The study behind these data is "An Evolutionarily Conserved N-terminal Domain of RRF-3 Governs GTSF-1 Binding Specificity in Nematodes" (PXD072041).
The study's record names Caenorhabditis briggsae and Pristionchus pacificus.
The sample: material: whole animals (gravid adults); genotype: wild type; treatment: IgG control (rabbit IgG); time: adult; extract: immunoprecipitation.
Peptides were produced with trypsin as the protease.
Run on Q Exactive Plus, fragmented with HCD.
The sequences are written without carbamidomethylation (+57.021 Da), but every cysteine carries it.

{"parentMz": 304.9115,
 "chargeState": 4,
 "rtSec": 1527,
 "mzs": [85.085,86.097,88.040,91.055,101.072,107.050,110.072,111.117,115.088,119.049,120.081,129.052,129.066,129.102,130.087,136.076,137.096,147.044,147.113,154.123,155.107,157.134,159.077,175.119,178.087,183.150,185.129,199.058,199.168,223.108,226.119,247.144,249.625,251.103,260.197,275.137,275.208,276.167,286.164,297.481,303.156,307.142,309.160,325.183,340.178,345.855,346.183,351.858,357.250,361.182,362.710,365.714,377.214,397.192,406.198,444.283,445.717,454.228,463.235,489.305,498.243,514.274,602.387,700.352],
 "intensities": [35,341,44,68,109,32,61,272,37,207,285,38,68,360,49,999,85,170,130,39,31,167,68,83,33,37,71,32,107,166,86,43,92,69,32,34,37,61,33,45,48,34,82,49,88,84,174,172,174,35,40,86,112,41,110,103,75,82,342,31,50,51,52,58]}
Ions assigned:
ion	m/z
y1 +R	175.12
y2 +T	276.17
y3 +T	377.21
y4 +H	514.27
y5 +W	700.35
y7^2 +PQ	463.24
y7^3	309.16
y8^3 +K	351.86
y6-NH3^2	406.20
y7-H2O^2	454.23
b2-NH3	275.14
imm(Q)	101.07
imm(H)	110.07
imm(Y)	136.08
Sequence: YKPQWHTTR (confidence 99%)
Modifications: none; Calculated monoisotopic mass: 1215.6149 Da; Error: +1.6 ppm; Matched intensity: 34%; Cleavages seen: 7 of 8; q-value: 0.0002; Measured neutral mass: 1215.617 Da; Order taken from the database: P3-Q4